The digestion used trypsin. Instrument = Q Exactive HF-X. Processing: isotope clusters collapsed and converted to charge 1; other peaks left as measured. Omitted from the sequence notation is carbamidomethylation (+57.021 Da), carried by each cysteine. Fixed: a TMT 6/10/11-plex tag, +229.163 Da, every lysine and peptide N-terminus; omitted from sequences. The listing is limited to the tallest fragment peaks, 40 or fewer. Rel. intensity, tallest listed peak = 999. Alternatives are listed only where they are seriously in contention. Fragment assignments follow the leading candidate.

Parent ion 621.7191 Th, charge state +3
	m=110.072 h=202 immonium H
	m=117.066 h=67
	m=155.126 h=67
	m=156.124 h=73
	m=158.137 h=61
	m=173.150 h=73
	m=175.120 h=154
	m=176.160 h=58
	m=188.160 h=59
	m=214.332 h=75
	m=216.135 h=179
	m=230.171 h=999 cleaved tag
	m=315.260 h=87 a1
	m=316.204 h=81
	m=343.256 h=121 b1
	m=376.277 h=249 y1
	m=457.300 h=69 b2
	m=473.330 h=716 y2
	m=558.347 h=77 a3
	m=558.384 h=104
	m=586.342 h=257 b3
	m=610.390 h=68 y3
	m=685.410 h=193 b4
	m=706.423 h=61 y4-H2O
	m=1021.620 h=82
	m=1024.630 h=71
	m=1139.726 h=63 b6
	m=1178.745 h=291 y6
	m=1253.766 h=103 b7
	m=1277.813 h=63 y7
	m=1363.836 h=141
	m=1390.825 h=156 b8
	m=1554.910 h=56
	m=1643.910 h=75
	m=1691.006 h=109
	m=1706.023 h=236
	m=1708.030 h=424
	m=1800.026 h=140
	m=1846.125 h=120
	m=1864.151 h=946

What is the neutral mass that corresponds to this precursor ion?
Taking the proton mass 1.00728 off the m/z and then multiplying by 3 gives 1862.135 Da.

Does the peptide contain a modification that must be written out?
No, none to report.

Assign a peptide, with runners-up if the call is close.
LNEVPKNHPK, 0.99